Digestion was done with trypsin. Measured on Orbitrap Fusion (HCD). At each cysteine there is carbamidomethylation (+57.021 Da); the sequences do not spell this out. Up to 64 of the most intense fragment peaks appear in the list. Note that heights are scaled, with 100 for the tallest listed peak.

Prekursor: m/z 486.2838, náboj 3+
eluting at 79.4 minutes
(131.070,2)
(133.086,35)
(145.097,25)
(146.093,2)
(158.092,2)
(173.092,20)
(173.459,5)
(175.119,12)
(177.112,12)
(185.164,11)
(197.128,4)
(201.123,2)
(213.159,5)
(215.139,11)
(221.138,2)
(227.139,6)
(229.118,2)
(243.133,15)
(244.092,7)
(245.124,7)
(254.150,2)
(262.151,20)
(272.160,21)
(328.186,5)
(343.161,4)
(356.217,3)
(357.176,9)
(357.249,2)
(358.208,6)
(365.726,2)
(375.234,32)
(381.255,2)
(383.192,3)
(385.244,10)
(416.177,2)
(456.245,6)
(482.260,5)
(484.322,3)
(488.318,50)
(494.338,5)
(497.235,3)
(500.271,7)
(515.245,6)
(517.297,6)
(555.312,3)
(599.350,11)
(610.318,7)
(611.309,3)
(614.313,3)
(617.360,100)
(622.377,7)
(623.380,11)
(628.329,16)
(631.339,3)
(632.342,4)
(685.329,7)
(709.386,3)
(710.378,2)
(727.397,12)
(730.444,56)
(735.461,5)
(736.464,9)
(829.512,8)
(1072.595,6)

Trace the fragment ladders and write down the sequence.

The precursor's neutral mass is 1455.830 Da, given m/z 486.2838 and charge 3+.

Reading the y ions from the C-terminus, with water plus a proton (19.018) as the start:
y1 175.119: +156.101 = R
y2 262.151: +87.032 = S
y3 375.234: +113.083 = L/I
y4 488.318: +113.084 = L/I
y5 617.360: +129.042 = E
y6 730.444: +113.084 = L/I
y7 829.512: +99.068 = V
y9 1072.595: +243.083 = possibly D + Q, or E + N, or G + W (order not shown)
From the final y ion to the whole peptide (MH+): 384.24 = a gap (residues unknown)

b ladder from the N-terminus, baseline proton = 1.007:
b2 173.092: +172.085 = possibly A + T (order not shown)
b3 272.160: +99.068 = V
b4 385.244: +113.084 = L/I
b5 500.271: +115.027 = D
b6 628.329: +128.058 = Q
b7 727.397: +99.068 = V

The steps fix (172.085 Da)VLDQVLELLSR, where a mass stands for residues that they leave open. Any L could be I.

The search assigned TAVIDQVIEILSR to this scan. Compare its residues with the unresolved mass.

TA weighs 172.085, for the gap of 172.085.
Its calculated mass is 1455.830 Da, and the precursor gives 1455.830.

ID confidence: 0.99
Peak assignments: {"a2": 145.097, "y1-NH3": 158.092, "b2": 173.092, "y1": 175.119, "internal VI-CO": 185.164, "internal LS": 201.123, "internal VI": 213.159, "internal IE-CO": 215.139, "internal ID": 229.118, "internal IE": 243.133, "internal DQ": 244.092, "y2-NH3": 245.124, "b3-H2O": 254.150, "y2": 262.151, "b3": 272.160, "internal VID": 328.186, "internal DQV": 343.161, "internal IEI": 356.217, "internal IDQ": 357.176, "a4": 357.249, "y3-NH3": 358.208, "y6(2+)": 365.726, "y3": 375.234, "b4": 385.244, "internal VIDQ": 456.245, "b5-H2O": 482.260, "y4": 488.318, "b5": 500.271, "y5-H2O": 599.350, "b6-H2O": 610.318, "b6-NH3": 611.309, "y5": 617.360, "b6": 628.329, "b7-H2O": 709.386, "b7": 727.397, "y6": 730.444, "y7": 829.512, "y9": 1072.595}